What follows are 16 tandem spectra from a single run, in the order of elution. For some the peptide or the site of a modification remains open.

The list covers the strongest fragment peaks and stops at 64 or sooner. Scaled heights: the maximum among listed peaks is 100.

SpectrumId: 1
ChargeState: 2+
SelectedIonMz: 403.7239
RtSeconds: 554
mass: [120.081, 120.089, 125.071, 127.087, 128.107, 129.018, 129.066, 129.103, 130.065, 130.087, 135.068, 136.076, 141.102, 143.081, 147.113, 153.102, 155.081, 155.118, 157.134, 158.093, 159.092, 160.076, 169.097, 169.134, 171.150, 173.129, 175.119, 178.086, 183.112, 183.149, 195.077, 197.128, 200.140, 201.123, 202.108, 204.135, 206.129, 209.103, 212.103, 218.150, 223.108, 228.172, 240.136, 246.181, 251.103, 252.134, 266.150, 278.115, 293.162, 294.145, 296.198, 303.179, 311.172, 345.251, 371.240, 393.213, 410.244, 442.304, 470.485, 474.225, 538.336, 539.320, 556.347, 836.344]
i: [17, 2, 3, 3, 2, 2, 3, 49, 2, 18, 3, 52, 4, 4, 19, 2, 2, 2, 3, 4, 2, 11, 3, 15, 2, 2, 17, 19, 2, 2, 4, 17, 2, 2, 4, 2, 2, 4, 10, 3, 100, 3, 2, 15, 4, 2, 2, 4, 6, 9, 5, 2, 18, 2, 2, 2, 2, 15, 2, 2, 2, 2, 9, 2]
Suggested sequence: SYNPVVK, probability 85%
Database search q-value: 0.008 | Order not shown by the fragments: S1-Y2
Fragment annotation:
m/z 129.103: y1-H2O+
m/z 130.087: y1-NH3+
m/z 136.076: imm(Y)
m/z 147.113: y1+
m/z 169.134: internal-PV-CO
m/z 197.128: internal-PV
m/z 212.103: internal-NP
m/z 223.108: a2+
m/z 228.172: y2-H2O+
m/z 246.181: y2+
m/z 251.103: b2+
m/z 278.115: internal-YN
m/z 296.198: internal-PVV
m/z 311.172: internal-NPV
m/z 345.251: y3+
m/z 410.244: internal-NPVV
m/z 442.304: y4+
m/z 539.320: y5-NH3+
m/z 556.347: y5+

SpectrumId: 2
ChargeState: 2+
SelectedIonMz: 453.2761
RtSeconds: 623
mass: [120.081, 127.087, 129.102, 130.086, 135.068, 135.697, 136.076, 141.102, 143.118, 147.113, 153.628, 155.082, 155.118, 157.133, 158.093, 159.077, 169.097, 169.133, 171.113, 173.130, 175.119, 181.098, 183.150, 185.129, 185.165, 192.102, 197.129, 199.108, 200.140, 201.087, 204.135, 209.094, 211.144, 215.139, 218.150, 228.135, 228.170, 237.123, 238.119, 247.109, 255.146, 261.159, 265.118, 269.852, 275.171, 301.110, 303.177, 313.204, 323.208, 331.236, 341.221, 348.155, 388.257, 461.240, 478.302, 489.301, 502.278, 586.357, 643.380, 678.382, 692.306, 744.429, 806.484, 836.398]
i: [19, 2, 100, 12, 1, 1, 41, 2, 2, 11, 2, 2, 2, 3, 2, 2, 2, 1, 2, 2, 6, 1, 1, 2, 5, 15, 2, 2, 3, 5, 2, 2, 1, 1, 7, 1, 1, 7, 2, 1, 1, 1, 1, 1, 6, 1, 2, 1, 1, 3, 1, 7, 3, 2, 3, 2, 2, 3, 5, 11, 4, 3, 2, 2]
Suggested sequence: VKAEFLAK, probability 90%
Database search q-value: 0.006 | Order not shown by the fragments: A3-E4
Fragment annotation:
m/z 120.081: imm(F)
m/z 129.102: y1-H2O+
m/z 130.086: y1-NH3+
m/z 147.113: y1+
m/z 200.140: y2-H2O+
m/z 211.144: b2-NH3+
m/z 218.150: y2+
m/z 228.170: b2+
m/z 331.236: y3+
m/z 348.155: internal-AEF
m/z 461.240: internal-AEFL
m/z 478.302: y4+
m/z 678.382: y6+
m/z 806.484: y7+

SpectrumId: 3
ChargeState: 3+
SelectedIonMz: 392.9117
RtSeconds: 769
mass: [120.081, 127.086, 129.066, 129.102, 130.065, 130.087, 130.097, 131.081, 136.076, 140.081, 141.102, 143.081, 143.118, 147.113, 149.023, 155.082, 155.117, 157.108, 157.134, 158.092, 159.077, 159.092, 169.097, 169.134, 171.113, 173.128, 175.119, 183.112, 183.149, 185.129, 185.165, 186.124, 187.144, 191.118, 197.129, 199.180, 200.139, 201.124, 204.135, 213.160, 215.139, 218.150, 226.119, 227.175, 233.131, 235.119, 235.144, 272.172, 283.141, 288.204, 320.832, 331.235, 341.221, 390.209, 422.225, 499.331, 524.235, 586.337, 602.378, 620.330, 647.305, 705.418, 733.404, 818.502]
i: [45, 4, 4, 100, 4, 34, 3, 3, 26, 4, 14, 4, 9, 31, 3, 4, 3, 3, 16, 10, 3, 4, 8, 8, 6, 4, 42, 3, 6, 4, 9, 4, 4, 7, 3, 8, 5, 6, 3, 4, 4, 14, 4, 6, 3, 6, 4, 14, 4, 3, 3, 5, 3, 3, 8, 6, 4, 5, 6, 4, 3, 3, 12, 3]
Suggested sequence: HRGAPTLILAK, probability 90%
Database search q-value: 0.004 | Order not shown by the fragments: H1-A4, P5-T6
Fragment annotation:
m/z 129.102: y1-H2O+
m/z 130.087: y1-NH3+
m/z 147.113: y1+
m/z 200.139: y2-H2O+
m/z 201.124: y2-NH3+
m/z 218.150: y2+
m/z 331.235: y3+
m/z 422.225: b4+
m/z 620.330: b6+
m/z 705.418: a7+
m/z 733.404: b7+

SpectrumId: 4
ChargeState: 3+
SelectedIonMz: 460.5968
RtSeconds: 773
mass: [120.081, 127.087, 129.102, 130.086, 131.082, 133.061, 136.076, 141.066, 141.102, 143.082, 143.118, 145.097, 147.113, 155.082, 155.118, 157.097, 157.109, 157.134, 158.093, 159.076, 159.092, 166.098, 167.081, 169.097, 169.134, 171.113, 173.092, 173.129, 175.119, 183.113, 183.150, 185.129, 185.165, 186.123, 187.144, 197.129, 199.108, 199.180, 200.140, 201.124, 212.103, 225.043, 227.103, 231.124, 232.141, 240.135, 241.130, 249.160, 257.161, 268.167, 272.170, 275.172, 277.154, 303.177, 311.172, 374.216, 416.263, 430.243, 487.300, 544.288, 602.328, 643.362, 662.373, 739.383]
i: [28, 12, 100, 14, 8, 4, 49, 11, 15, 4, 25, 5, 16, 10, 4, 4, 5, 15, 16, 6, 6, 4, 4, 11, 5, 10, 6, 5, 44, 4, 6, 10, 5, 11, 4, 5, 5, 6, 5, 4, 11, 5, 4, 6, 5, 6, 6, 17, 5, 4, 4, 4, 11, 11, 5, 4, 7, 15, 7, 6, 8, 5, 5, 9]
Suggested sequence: none found

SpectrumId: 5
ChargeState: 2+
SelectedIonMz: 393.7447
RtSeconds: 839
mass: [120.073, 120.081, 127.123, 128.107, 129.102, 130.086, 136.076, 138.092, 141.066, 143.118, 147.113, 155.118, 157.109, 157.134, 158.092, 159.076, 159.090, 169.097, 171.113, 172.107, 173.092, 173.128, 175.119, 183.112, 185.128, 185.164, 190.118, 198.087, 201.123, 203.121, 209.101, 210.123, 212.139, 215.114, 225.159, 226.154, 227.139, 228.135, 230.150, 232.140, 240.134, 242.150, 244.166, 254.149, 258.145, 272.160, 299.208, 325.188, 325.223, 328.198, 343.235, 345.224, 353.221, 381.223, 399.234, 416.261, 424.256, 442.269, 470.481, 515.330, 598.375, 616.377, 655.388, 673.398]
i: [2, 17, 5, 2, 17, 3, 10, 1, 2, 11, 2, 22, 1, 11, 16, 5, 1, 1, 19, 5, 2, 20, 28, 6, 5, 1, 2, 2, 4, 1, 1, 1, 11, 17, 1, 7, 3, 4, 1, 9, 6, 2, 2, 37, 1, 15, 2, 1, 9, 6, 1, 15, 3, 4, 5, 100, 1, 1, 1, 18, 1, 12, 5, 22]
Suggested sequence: LGTAVVAR, probability 65%; alternatively LGTVAVAR, probability 5%
These differ by one swap of neighbours.
Fragment annotation, taking the likeliest candidate:
m/z 143.118: a2+
m/z 157.109: y1-H2O+
m/z 158.092: y1-NH3+
m/z 171.113: b2+
m/z 175.119: y1+
m/z 244.166: a3+
m/z 254.149: b3-H2O+
m/z 272.160: b3+
m/z 325.188: b4-H2O+
m/z 328.198: y3-NH3+
m/z 345.224: y3+
m/z 424.256: b5-H2O+
m/z 442.269: b5+
m/z 515.330: y5+
m/z 616.377: y6+
m/z 655.388: y7-H2O+
m/z 673.398: y7+

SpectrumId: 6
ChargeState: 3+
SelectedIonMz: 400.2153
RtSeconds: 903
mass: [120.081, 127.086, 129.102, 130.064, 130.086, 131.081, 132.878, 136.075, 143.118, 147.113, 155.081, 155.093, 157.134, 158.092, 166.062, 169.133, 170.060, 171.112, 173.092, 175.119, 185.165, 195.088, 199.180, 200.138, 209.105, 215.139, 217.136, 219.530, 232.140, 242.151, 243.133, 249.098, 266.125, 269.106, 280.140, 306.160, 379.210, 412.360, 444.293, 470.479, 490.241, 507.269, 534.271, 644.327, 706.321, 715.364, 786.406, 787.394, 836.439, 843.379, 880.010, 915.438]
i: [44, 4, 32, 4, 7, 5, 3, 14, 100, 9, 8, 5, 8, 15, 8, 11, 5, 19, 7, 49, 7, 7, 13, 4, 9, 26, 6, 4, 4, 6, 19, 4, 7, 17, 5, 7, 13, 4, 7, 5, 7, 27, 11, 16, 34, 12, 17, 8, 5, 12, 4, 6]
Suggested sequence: none found

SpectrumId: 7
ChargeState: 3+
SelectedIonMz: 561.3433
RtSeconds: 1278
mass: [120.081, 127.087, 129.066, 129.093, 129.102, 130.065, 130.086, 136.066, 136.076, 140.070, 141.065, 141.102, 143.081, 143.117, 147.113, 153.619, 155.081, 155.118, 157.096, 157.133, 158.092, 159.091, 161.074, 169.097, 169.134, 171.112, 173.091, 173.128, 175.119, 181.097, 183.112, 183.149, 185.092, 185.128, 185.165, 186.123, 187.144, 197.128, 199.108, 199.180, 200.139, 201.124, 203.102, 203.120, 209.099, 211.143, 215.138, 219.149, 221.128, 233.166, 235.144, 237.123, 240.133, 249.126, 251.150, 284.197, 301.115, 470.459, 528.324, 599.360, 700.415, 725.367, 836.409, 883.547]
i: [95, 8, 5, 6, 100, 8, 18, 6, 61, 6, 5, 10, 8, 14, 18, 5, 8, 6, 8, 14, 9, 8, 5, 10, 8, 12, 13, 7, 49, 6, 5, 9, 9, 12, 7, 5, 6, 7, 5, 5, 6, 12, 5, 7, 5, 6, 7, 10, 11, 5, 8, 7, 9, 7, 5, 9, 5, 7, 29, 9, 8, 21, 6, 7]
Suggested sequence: KPIVGFIAGVTAPAGKR, probability 80%
Fragment annotation:
m/z 120.081: imm(F)
m/z 158.092: y1-NH3+
m/z 175.119: y1+
m/z 211.143: b4-NH3++
m/z 240.133: internal-APA
m/z 528.324: y5+
m/z 599.360: y6+
m/z 700.415: y7+
m/z 883.547: b9+

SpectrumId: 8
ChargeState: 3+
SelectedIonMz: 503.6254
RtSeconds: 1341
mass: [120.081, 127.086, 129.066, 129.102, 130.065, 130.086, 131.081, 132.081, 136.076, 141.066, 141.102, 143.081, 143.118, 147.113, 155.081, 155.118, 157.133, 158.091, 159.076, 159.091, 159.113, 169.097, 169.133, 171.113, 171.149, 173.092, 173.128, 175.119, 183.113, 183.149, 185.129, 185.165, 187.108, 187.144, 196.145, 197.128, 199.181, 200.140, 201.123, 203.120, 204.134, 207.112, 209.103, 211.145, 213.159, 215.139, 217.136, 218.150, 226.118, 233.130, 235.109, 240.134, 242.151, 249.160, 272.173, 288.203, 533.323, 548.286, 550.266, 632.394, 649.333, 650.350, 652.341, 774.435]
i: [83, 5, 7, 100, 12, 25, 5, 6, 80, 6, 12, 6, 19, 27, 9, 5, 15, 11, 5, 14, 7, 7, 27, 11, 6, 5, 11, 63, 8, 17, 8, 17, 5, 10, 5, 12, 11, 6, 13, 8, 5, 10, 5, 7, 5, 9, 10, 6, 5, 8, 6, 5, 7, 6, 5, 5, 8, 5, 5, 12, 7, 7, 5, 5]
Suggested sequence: ETHLSVPLVVRMK, probability 70%
Fragment annotation:
m/z 129.102: y1-H2O+
m/z 130.086: y1-NH3+
m/z 147.113: y1+
m/z 533.323: y4+
m/z 550.266: b5-H2O+
m/z 632.394: y5+
m/z 649.333: b6-H2O+

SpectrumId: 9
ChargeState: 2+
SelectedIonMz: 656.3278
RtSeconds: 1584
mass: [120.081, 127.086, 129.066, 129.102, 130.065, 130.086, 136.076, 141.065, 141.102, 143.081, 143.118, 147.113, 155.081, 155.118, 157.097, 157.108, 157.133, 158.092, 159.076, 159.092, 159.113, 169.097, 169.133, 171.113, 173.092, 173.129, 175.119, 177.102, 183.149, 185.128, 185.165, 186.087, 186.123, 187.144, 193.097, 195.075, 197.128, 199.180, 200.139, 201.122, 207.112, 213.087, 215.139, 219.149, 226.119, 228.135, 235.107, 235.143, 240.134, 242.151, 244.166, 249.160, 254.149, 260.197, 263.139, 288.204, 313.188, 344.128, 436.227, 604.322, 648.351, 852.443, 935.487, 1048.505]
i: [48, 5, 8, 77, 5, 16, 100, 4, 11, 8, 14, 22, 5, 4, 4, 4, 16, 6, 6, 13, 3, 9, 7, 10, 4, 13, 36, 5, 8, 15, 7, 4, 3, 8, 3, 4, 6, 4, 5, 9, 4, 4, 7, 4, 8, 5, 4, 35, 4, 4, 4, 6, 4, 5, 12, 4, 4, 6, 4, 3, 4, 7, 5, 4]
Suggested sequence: ALQM(ox)GFTGAMLR, probability 55%
Fragment annotation:
m/z 120.081: imm(F)
m/z 157.108: y1-H2O+
m/z 157.133: a2+
m/z 158.092: y1-NH3+
m/z 175.119: y1+
m/z 185.128: b2+
m/z 288.204: y2+
m/z 313.188: b3+
m/z 648.351: y6+
m/z 852.443: y8+

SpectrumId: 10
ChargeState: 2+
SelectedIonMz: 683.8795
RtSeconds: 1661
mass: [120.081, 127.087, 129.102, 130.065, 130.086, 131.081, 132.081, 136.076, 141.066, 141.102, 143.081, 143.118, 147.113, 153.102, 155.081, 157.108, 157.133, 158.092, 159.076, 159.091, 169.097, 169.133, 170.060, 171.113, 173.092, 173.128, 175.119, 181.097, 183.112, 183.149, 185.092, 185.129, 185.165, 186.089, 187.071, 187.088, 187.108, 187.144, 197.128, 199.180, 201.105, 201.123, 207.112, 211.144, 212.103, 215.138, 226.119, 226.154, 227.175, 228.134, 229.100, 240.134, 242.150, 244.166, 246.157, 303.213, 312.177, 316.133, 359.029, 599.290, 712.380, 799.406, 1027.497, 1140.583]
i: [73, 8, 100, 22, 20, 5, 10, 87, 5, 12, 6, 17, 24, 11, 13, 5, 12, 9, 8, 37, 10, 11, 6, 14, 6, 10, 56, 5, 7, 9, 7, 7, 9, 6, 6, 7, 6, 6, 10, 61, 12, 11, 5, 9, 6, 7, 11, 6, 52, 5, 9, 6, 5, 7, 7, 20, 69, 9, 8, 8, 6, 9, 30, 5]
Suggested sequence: LILPMSLTADHR, probability 90%
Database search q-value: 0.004 | Order not shown by the fragments: P4-M5, T8-D10
Fragment annotation:
m/z 157.108: y1-H2O+
m/z 158.092: y1-NH3+
m/z 175.119: y1+
m/z 199.180: a2+
m/z 227.175: b2+
m/z 312.177: y2+
m/z 316.133: internal-PMS
m/z 599.290: y5+
m/z 712.380: y6+
m/z 799.406: y7+
m/z 1027.497: y9+
m/z 1140.583: y10+

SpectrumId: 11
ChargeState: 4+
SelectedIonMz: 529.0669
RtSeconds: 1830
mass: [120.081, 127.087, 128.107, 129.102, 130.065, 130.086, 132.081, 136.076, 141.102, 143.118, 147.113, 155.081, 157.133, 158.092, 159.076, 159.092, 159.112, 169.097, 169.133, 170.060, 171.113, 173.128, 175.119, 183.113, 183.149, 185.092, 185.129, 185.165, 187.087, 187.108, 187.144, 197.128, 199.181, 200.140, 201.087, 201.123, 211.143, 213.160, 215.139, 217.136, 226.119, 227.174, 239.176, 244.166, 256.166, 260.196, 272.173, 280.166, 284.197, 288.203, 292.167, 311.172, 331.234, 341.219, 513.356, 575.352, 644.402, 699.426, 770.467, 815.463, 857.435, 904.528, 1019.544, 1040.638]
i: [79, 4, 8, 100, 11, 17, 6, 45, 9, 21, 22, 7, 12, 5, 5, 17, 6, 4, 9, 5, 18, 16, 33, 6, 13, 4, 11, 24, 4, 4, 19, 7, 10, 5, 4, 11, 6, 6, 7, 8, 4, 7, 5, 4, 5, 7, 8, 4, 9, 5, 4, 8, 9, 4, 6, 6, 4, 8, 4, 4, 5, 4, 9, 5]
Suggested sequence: LVYKPVNMKPLSVEAIALK, probability 90%
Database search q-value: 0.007 | Order not shown by the fragments: L1-V2, Y3-K9, P10-V13, E14-I16
Fragment annotation:
m/z 129.102: y1-H2O+
m/z 130.086: y1-NH3+
m/z 136.076: imm(Y)
m/z 147.113: y1+
m/z 185.165: a2+
m/z 213.160: b2+
m/z 260.196: y2+
m/z 331.234: y3+
m/z 644.402: y6+
m/z 1040.638: y10+

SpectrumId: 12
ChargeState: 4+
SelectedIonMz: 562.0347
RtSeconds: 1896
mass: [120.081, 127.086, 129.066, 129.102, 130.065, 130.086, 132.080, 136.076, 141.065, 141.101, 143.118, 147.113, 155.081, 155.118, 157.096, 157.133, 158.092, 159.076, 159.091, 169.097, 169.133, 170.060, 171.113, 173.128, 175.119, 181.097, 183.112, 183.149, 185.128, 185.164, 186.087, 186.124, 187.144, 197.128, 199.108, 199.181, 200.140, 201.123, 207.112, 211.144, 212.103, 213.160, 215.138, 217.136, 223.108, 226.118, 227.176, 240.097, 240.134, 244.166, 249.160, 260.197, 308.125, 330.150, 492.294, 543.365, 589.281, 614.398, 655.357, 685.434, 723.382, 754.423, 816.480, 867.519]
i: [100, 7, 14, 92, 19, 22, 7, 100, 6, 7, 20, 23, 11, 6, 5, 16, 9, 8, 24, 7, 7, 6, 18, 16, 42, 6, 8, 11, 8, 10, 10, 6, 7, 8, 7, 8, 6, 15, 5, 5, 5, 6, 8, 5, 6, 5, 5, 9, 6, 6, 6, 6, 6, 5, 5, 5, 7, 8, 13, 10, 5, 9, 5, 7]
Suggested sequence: KMPTMVQAGQYSSIYHYLK, probability 60%
Fragment annotation:
m/z 129.102: y1-H2O+
m/z 130.086: y1-NH3+
m/z 136.076: imm(Y)
m/z 147.113: y1+
m/z 260.197: y2+
m/z 589.281: b5+
m/z 723.382: y5+

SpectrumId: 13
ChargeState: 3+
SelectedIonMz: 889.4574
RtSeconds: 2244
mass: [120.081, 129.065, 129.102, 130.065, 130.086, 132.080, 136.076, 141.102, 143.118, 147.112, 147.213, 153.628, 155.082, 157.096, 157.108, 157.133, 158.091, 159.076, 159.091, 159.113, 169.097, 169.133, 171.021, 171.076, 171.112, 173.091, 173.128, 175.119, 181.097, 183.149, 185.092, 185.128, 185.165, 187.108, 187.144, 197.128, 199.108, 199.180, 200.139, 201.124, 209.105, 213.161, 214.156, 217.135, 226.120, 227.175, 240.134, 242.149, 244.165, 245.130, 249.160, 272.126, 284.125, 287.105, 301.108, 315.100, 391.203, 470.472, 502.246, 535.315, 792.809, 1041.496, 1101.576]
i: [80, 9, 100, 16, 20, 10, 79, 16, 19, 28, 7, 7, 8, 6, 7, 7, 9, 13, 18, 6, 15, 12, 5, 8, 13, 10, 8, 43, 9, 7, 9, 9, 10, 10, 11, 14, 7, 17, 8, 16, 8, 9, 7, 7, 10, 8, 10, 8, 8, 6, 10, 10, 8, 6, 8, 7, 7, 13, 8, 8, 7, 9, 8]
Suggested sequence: no confident match

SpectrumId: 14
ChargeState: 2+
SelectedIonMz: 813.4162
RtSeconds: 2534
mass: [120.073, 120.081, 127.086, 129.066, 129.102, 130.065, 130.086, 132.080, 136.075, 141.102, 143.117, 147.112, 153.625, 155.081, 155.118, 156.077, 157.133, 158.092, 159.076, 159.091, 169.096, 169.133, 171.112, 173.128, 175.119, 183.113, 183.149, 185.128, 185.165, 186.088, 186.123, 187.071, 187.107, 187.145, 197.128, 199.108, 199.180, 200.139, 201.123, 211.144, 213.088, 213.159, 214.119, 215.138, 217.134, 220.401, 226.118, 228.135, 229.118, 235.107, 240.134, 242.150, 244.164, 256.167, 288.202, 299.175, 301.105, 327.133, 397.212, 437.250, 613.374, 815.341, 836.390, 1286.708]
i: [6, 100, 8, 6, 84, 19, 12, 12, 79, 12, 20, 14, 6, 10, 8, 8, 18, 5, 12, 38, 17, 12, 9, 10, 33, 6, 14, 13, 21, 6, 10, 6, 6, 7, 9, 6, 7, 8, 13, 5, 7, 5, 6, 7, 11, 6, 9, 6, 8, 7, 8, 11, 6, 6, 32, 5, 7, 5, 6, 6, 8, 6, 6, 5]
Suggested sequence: unidentified

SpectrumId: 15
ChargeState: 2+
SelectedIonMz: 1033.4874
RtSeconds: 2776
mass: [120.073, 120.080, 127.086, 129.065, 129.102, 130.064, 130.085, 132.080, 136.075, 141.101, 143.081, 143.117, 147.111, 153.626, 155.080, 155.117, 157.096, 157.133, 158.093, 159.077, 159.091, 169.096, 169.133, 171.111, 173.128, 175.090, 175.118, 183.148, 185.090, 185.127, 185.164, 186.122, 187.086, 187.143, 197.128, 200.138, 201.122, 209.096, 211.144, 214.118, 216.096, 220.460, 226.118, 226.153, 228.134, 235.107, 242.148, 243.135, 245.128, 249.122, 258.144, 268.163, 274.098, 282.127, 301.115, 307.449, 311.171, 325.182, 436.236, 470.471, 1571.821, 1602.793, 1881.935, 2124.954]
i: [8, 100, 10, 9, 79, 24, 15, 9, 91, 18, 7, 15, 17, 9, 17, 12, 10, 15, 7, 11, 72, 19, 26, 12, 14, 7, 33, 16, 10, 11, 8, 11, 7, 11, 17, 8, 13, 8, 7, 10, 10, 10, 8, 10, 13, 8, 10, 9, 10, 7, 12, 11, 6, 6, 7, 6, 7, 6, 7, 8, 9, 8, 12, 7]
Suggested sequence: unidentified

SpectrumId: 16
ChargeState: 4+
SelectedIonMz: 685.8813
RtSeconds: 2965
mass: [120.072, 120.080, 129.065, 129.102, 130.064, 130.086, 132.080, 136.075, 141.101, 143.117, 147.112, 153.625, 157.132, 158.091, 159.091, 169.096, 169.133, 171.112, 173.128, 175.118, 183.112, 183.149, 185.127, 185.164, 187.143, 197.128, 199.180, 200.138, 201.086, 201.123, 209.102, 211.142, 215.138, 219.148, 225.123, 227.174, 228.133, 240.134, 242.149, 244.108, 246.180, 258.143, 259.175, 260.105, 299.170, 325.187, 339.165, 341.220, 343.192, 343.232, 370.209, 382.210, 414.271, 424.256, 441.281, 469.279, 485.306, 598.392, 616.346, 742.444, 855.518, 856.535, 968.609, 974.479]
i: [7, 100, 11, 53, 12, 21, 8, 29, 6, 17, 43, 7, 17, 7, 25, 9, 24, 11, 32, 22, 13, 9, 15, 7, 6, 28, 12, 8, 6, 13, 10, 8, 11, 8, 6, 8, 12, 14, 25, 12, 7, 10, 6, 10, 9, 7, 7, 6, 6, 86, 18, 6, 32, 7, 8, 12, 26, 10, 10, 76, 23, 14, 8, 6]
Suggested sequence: no reliable match

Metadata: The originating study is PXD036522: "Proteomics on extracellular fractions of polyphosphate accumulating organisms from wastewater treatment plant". Conditions of this sample: organism: polyphosphate accumulating organism enrichment (Ca. Accumulibacter, Dechloromonas); material: extracellular polymeric substances of enrichment biomass; treatment: 13C-acetate labelling; medium: mineral medium with acetate and yeast extract; setting: anaerobic-aerobic sequencing batch reactor, end of aerobic phase; extract: alkaline EPS extraction (0.1 M NaOH, 80 °C). Digest: trypsin. Which instrument and fragmentation? Q Exactive and HCD.